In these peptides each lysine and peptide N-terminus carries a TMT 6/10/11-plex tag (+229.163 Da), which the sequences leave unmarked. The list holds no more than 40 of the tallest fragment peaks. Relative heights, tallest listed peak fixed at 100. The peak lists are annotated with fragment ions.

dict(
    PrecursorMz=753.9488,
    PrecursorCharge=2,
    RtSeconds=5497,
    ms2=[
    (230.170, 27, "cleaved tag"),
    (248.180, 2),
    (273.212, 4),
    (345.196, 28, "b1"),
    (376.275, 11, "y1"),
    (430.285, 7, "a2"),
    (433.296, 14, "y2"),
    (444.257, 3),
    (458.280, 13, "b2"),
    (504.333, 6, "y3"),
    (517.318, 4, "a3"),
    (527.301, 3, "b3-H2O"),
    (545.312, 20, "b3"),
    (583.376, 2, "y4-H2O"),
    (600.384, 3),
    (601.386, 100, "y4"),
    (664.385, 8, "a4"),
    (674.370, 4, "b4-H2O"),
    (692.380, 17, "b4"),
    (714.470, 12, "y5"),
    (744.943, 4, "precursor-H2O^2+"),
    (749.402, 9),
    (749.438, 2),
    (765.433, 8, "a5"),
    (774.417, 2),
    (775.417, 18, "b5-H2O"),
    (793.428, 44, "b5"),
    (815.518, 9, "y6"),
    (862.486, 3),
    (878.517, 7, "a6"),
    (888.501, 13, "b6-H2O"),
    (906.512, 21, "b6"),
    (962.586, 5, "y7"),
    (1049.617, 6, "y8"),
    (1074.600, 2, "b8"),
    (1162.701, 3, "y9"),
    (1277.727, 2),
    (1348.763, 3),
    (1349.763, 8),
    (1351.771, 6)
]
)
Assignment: DLSFTIPAGK, very strong
Chemical formula: C64[13C]8H117N13[15N]2O19; Calculated monoisotopic mass: 1505.8859 Da; Error: -1.9 ppm; Matched intensity: 90%; Observed mass: 1505.883 Da

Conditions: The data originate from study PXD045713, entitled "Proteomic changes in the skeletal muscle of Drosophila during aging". The sample was taken from Drosophila melanogaster. Conditions of this sample: run type: fraction series; strain: w1118; material: thorax (skeletal muscle), male; mixed conditions: age 1 week and 8 weeks; fraction: 2. Proteins were digested with trypsin. The instrument in this experiment was Orbitrap Fusion; ions were fragmented by HCD.